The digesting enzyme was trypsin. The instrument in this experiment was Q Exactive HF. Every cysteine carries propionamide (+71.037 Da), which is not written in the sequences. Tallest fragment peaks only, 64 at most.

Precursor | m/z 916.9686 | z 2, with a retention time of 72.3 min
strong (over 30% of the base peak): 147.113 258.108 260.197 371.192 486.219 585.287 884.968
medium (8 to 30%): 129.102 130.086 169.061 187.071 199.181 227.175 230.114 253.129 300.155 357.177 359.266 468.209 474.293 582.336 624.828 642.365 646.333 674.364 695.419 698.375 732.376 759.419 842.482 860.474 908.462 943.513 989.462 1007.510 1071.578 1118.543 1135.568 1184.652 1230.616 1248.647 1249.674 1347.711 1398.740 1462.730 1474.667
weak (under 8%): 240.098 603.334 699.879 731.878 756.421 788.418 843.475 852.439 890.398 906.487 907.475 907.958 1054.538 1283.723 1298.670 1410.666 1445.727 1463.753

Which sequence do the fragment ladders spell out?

Neutral mass 1831.923 Da (precursor m/z 916.9686, 2+).

With water plus a proton (19.018) as the starting point, the y ladder from the C-terminus reads:
y1 147.113: +128.095 = K
y2 260.197: +113.084 = L/I
y3 359.266: +99.069 = V
y4 474.293: +115.027 = D
y5 603.334: +129.041 = E
y6 732.376: +129.042 = E
y7 860.474: +128.098 = K
y8 1007.510: +147.036 = M(+15.99)
y9 1135.568: +128.058 = Q
y10 1248.647: +113.079 = L/I
y11 1347.711: +99.064 = V
y12 1462.730: +115.019 = D
Beyond the last y ion, up to the whole peptide (MH+): 370.20 = unidentified residues

We read the b series from the N-terminus, starting from a proton (1.007):
b 187.071: +186.064 = a gap consistent with W, or A + D, or E + G
b 258.108: +71.037 = A
b 371.192: +113.084 = L/I
b 486.219: +115.027 = D
b 585.287: +99.068 = V
b 698.375: +113.088 = L/I
b 1230.616: +532.241 = unidentified residues
b 1474.667: +244.051 = a gap consistent with D + E
From the final b ion to the whole peptide (MH+ minus water): 340.25 = unidentified residues

So far the sequence reads (186.064 Da)ALDVLQM[Oxidation]KEEDVLK, with masses in place of the unread parts. Mass does not tell L from I, so L stands for either.

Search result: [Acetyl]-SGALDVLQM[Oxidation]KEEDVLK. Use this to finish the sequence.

- [Acetyl]-SG: calculated 186.064, observed 186.064
The peptide's calculated mass is 1831.924 Da.

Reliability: 99%
Peaks accounted for: 129.10 y1-H2O | 130.09 y1-NH3 | 147.11 y1 | 169.06 b2-H2O | 187.07 b2 | 230.11 a3 | 240.10 b3-H2O | 258.11 b3 | 260.20 y2 | 300.16 ALD internal | 357.18 GALD internal | 359.27 y3 | 371.19 b4 | 468.21 b5-H2O | 474.29 y4 | 486.22 b5 | 585.29 b6 | 603.33 y5 | 624.83 y10²⁺ | 642.37 y11-CH4SO²⁺ | 674.36 y11²⁺ | 698.38 b7 | 699.88 y12-CH4SO²⁺ | 731.88 y12²⁺ | 732.38 y6 | 756.42 y13-CH4SO²⁺ | 788.42 y13²⁺ | 852.44 y15²⁺ | 860.47 y7 | 884.97 precursor-CH4SO²⁺ | 907.96 precursor-H2O²⁺ | 908.46 precursor-NH3²⁺ | 943.51 y8-CH4SO | 1007.51 y8 | 1118.54 y9-NH3 | 1135.57 y9 | 1184.65 y10-CH4SO | 1230.62 b11 | 1248.65 y10 | 1283.72 y11-CH4SO | 1347.71 y11 | 1398.74 y12-CH4SO | 1410.67 b13-CH4SO | 1445.73 y12-NH3 | 1462.73 y12 | 1474.67 b13